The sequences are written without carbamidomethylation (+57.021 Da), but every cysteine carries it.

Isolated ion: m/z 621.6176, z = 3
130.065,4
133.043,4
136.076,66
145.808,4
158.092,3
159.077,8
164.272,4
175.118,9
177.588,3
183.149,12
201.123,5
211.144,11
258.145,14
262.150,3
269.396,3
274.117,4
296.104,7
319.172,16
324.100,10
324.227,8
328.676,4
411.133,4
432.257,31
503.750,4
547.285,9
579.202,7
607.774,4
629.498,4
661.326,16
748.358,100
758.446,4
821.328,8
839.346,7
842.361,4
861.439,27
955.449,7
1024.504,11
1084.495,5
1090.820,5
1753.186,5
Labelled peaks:
mz,ion
175.12,y1
262.15,y2
319.17,y3
432.26,y4
547.29,y5
661.33,y6
748.36,y7
861.44,y8
1024.50,y9
324.10,b2
411.13,b3
839.35,b6
158.09,y1-NH3
503.75,y9-H2O++
579.20,b4-H2O
821.33,b6-H2O
133.04,a1
296.10,a2
201.12,int LS
258.15,int IGS
274.12,int SW
136.08,immonium Y
Candidates, best first:
1) CYSWLEYLSNDIGSR, probability 99%
Theoretical neutral mass: 1861.8305 Da; Error: +0.3 ppm; Matched intensity: 79%; Backbone bonds with an ion: 11 of 14; Order not fixed by the main ion series: C1-Y2, W4-E6

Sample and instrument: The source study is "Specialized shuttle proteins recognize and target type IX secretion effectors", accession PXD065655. The biological material was derived from Flavobacterium johnsoniae. Cells cross-linked with DSSO, lysed in DDM, anti-GFP agarose pull-down, short SDS-PAGE stacking, in-gel trypsin digest; nanoLC C18 50 cm, Q Exactive Plus, data-dependent top-10 HCD, label-free quantification. Sample conditions: strain: CJ1827 (streptomycin-resistant derivative of ATCC 17061); material: cell lysate; medium: Casitone Yeast Extract (CYE); extract: anti-GFP co-immunoprecipitation after DSSO cross-linking. Proteins were cut into peptides with trypsin. Measured on Q Exactive Plus. Fragments with a clear isotope pattern were recalculated as singly charged ions.